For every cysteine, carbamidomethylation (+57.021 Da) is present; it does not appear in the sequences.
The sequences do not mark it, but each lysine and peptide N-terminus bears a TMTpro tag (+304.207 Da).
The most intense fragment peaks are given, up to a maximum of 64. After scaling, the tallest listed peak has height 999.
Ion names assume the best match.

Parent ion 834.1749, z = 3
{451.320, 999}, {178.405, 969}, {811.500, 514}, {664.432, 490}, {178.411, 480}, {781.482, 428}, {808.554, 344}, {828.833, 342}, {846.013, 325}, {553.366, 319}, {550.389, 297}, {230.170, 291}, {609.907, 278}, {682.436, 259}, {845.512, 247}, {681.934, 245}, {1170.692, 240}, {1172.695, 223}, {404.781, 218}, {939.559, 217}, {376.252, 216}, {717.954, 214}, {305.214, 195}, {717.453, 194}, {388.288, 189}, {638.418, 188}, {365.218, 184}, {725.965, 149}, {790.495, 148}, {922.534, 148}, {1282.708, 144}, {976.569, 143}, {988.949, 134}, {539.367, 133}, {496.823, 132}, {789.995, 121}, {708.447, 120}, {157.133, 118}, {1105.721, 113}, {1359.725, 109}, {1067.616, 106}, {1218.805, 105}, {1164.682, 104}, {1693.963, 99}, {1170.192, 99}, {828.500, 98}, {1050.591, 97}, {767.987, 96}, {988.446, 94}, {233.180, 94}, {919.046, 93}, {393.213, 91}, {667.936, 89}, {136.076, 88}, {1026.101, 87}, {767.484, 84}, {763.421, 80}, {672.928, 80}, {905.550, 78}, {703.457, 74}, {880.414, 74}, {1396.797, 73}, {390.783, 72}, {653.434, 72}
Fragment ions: 451.320: y1 +K | 550.389: y2 +V | 664.432: y3 +N | 811.500: y4 +F | 939.559: y5 +Q | 1067.616: y6 +Q | 1282.708: y9 +GSA | 376.252: b1 +A | 808.554: b2 +K | 404.781: b2^2+ | 496.823: b4^2+ +PS | 1105.721: b5 +L | 553.366: b5^2+ | 1218.805: b6 +L | 609.907: b6^2+ | 638.418: b7^2+ +G | 681.934: b8^2+ +S | 717.453: b9^2+ +A | 781.482: b10^2+ +Q | 845.512: b11^2+ +Q | 919.046: b12^2+ +F | 922.534: y5-NH3 | 1050.591: y6-NH3 | 672.928: b8-H2O^2+ | 708.447: b9-H2O^2+ | 828.500: prec-NH3^3+ | 305.214: tag ion | 682.436: b8^2+ M+1 | 717.954: b9^2+ M+1 | 846.013: b11^2+ M+1
Hits:
#1 AKPSLLGSAQQFNVK - 0.99
Mods: only the fixed ones | Calculated mass: 2499.4995 Da | Bond coverage: 13 of 14 | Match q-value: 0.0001 | Protein match: Synaptotagmin-13 (SYT13, Q7L8C5) | Residues: 51-65 | Observed mass: 2499.503 Da | Order not fixed by the main ion series: P3-S4

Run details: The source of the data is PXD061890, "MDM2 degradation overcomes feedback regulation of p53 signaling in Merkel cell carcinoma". Biological source: Homo sapiens. The proteins had been digested by trypsin. Fragment spectra were generated by HCD and measured on Orbitrap Fusion Lumos.